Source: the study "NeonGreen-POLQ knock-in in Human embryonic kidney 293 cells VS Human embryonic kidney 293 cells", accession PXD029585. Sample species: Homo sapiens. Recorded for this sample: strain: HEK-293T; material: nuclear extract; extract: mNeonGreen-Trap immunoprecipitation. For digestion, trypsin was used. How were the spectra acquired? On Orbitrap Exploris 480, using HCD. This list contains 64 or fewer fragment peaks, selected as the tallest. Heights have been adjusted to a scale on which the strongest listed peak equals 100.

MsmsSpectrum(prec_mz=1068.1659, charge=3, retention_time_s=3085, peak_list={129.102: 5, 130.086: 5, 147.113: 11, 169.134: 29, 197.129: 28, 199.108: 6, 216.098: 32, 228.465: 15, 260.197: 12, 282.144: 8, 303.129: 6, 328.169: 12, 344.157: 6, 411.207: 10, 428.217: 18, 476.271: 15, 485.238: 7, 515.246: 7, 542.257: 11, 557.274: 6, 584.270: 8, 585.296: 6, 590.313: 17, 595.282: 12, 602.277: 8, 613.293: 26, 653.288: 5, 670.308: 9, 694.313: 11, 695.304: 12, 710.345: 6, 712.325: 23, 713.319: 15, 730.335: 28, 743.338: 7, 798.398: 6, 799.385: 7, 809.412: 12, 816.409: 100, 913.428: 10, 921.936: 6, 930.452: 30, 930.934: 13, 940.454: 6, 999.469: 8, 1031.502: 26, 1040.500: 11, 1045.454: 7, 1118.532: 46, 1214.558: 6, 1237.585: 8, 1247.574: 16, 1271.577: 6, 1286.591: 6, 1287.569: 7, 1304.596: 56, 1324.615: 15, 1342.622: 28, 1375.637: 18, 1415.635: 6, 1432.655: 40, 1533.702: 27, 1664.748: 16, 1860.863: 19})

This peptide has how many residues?
It has 33 residues.

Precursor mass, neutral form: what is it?
3201.476 Da; that is (m/z − 1.00728) times 3.

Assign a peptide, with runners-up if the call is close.
NTSPTTQPTASGAGAPVMTGAGESTNPENSELK (almost certain, 99%)

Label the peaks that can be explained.
y1-H2O at 129.102, y1-NH3 at 130.086, y1 at 147.113, internal PV-CO at 169.134, internal PV at 197.129, internal PT at 199.108, b2 at 216.098, y2 at 260.197, b3 at 303.129, internal PVM at 328.169, internal PTTQ at 428.217, y4 at 476.271, internal PTASGA at 485.238, internal PVMTGA at 557.274, b6-H2O at 584.270, y5 at 590.313, b6 at 602.277, internal PENSEL at 670.308, b7-H2O at 712.325, b7 at 730.335, y7-H2O at 798.398, y7-NH3 at 799.385, y7 at 816.409, y8-NH3 at 913.428, y18-H2O²⁺ at 921.936, y8 at 930.452, y18²⁺ at 930.934, b10 at 999.469, y9 at 1031.502, y10 at 1118.532, b13 at 1214.558, y11 at 1247.574, b14 at 1271.577, y12-H2O at 1286.591, y12-NH3 at 1287.569, y12 at 1304.596, b15-H2O at 1324.615, b15 at 1342.622, y13 at 1375.637, y14-NH3 at 1415.635, y14 at 1432.655, y15 at 1533.702, y16 at 1664.748, y18 at 1860.863

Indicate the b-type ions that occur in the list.
b2, b3, b6, b7, b10, b13, b14 and b15.

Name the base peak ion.
m/z: 816.409 | Ion: y7 | Description: the last 7 residues (PENSELK), charge 1+